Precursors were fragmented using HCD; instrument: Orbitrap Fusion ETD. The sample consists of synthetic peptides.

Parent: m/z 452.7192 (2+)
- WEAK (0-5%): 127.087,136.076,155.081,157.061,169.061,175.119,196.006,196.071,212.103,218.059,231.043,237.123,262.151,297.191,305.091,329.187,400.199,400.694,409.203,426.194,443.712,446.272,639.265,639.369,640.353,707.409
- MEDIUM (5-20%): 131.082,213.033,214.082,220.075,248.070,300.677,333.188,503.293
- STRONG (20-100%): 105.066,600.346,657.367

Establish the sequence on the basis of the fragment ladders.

The precursor ion (m/z 452.7192, charge 2+) has a neutral mass of 903.424 Da.

y series (read from the C-terminus; start 19.018, water plus a proton):
y1 175.119: +156.101 = R
y2 262.151: +87.032 = S
y3 333.188: +71.037 = A
y4 446.272: +113.084 = L/I
y5 503.293: +57.021 = G
y6 600.346: +97.053 = P
y7 657.367: +57.021 = G
Last y ion to whole peptide (MH+): 247.06 = a gap, perhaps C(+57.02) + S

b ions read from the N-terminal end; the starting point is a proton (1.007):
b2 248.070: +247.063 = a gap, perhaps C(+57.02) + S
b3 305.091: +57.021 = G

Putting the steps together: <247.063>GPGLASR. This is not a full sequence. Read L as L or I.

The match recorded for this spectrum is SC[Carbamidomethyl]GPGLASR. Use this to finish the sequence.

SC[Carbamidomethyl] accounts for the 247.063 gap (calc. 247.063).
Calculated mass 903.423 Da; observed 903.424 Da.

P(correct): 99%
Interpreted peaks: 127.087 is internal GP-CO, 155.081 is internal GP, 175.119 is y(1), 212.103 is internal GPG, 218.059 is internal C[Carbamidomethyl]G, 220.075 is a(2), 248.070 is b(2), 262.151 is y(2), 300.677 is y(6)^2, 305.091 is b(3), 329.187 is y(7)^2, 333.188 is y(3), 400.199 is y(8)-H2O^2, 400.694 is y(8)-NH3^2, 409.203 is y(8)^2, 443.712 is parent-H2O^2, 446.272 is y(4), 503.293 is y(5), 600.346 is y(6), 657.367 is y(7)